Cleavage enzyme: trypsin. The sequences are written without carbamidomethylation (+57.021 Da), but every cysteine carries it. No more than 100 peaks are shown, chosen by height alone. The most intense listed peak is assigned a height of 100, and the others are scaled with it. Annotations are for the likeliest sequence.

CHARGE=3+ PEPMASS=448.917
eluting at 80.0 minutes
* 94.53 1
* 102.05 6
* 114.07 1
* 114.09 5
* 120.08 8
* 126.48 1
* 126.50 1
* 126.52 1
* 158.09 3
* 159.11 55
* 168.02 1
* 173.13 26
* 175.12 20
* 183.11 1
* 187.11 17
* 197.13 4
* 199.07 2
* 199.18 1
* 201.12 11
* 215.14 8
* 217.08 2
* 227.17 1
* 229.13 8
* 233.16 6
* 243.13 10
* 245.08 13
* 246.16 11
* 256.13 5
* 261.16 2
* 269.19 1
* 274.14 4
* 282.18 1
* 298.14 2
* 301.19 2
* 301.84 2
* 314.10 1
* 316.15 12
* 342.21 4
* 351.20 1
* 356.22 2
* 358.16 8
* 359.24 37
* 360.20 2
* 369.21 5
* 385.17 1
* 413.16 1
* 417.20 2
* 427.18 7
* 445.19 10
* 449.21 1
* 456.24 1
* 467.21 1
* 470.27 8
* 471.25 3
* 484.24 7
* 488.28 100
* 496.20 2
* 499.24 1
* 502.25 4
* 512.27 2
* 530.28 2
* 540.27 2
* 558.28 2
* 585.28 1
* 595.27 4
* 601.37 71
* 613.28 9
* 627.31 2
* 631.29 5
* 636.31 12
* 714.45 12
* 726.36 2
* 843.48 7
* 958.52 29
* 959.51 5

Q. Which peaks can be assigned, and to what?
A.
ion	m/z
y1	175.12
y2	246.16
y3	359.24
y4	488.28
y5	601.37
y5^2+	301.19
y6	714.45
y8	958.52
b2	187.11
b3	274.14
b5	502.25
b6	631.29
y1-NH3	158.09
y2-NH3	229.13
y3-NH3	342.21
y4-H2O	470.27
b3-H2O	256.13
b4-H2O	369.21
b5-H2O	484.24
b6-H2O	613.28
b7-H2O	726.36
a2	159.11
internal-SL-CO	173.13
internal-SL-H2O	183.11
internal-II-CO	199.18
internal-SL	201.12
internal-EI-CO	215.14
internal-DE-CO	217.08
internal-II	227.17
internal-EI	243.13
internal-DE	245.08
internal-SLD-H2O	298.14
internal-SLD	316.15
internal-EII	356.22
internal-LDE	358.16
internal-SLDE	445.19
Imm-E	102.05

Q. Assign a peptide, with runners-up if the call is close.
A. SVSLDEIIEIAR 99%

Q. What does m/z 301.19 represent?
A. m/z 301.19 is assigned as y5^2+, that is, the last 5 residues (IEIAR), charge 2+.

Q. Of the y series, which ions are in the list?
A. y1, y2, y3, y4, y5, y6 and y8.